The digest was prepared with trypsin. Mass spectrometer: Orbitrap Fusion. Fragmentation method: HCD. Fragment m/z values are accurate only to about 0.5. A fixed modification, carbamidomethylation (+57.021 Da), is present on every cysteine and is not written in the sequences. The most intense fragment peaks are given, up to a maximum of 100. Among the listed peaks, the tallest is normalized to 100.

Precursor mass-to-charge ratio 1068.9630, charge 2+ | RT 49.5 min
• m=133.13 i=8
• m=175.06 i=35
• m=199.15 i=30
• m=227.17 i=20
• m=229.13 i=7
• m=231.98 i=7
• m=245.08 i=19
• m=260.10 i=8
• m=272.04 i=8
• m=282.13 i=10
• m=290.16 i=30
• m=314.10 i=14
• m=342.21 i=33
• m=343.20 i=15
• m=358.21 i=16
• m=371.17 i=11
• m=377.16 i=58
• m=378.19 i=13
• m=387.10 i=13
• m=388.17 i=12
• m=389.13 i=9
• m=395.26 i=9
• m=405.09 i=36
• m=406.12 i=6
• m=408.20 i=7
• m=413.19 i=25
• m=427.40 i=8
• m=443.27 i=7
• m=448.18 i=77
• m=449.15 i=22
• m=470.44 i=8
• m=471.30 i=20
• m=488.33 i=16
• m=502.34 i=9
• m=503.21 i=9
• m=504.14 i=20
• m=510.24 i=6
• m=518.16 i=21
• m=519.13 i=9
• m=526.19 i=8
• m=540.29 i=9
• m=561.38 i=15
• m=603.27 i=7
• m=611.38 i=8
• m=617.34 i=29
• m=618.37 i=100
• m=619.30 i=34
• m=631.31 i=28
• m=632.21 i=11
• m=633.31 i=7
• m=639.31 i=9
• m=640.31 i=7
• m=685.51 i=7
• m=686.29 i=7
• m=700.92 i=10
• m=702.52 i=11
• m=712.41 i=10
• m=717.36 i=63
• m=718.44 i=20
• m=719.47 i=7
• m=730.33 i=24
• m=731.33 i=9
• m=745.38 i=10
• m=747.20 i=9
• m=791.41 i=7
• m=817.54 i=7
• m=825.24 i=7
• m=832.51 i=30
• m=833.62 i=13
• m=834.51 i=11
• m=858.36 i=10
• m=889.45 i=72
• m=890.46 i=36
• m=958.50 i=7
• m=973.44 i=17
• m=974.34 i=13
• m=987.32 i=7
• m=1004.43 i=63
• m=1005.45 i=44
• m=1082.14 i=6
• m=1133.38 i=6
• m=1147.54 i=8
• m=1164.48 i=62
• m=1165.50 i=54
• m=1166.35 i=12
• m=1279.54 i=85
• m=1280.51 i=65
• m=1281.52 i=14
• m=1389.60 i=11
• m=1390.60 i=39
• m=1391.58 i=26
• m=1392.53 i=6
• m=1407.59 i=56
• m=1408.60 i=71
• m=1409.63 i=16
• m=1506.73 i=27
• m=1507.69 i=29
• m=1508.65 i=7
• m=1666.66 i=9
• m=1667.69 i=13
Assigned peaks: y1 (175.06), a2 (199.15), b2 (227.17), y2-H2O (272.04), y2 (290.16), a3 (314.10), b3 (342.21), y3 (377.16), y3 isotope (378.19), a4 (443.27), y4 (448.18), y4 isotope (449.15), b4 (471.30), y10++ (503.21), y5 (561.38), a5 (603.27), y6 (618.37), y6 isotope (619.30), b5 (631.31), b5 isotope (632.21), b6-H2O (712.41), y7 (717.36), y7 isotope (718.44), b6 (730.33), b6 isotope (731.33), y8 (832.51), y8 isotope (833.62), b7 (858.36), y9 (889.45), y9 isotope (890.46), b8 (973.44), b8 isotope (974.34), y10 (1004.43), y10 isotope (1005.45), b9 (1133.38), y11-NH3 (1147.54), y11 (1164.48), y11 isotope (1165.50), y12 (1279.54), y12 isotope (1280.51), y13-H2O (1389.60), y13-NH3 (1390.60), y13-NH3 isotope (1391.58), y13 (1407.59), y14 (1506.73), y14 isotope (1507.69), y15 (1666.66)
Assignment: LLDECVQDCN[+0.9840]GDVGLASDR
Probability correct: 95%
Alternatives: none
Molecular formula: C84H137N25O36S2 | Calculated monoisotopic mass: 2135.9099 Da | Error: +0.7 ppm | Matched intensity: 70% | Bonds covered: 17 of 18 | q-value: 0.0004 | Observed mass: 2135.911 Da | Residues the ladder does not order: none